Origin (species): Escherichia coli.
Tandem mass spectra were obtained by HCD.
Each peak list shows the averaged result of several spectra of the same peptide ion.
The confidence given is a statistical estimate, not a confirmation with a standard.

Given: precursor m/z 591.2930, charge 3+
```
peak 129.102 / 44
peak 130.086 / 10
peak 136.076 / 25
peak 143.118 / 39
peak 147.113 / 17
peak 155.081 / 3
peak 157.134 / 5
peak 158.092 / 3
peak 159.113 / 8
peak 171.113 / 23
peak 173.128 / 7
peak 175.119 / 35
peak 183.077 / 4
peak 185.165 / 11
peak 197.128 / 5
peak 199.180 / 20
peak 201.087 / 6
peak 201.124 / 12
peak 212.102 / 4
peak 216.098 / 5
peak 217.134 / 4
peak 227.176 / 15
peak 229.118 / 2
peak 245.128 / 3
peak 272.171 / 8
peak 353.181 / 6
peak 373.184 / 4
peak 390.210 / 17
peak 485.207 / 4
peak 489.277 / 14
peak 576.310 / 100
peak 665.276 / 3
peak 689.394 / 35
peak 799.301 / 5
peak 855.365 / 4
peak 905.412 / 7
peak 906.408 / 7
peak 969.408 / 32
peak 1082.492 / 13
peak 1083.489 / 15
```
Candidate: AVVM(+15.99)DHDAN(+0.98)IISVSQR (strong, 90%)
Modified residues: oxidation on M4 and deamidation on N9; Formula: C73H122N22O27S; Calculated mass: 1770.8570 Da; Explained intensity: 58%; Cleavages seen: 7 of 15; Order not fixed by the main ion series: A1-V2, V3-A8, N9-I10, S14-Q15
Labelled peaks: 143.118 [a(2)], 158.092 [y(1)-NH3], 171.113 [b(2)], 173.128 [internal IS-CO], 175.119 [y(1)], 199.180 [internal II-CO], 201.124 [internal IS], 216.098 [internal SQ], 227.176 [internal II], 229.118 [internal N(+0.98)I], 373.184 [y(3)-NH3], 390.210 [y(3)], 489.277 [y(4)], 576.310 [y(5)], 689.394 [y(6)], 855.365 [b(8)]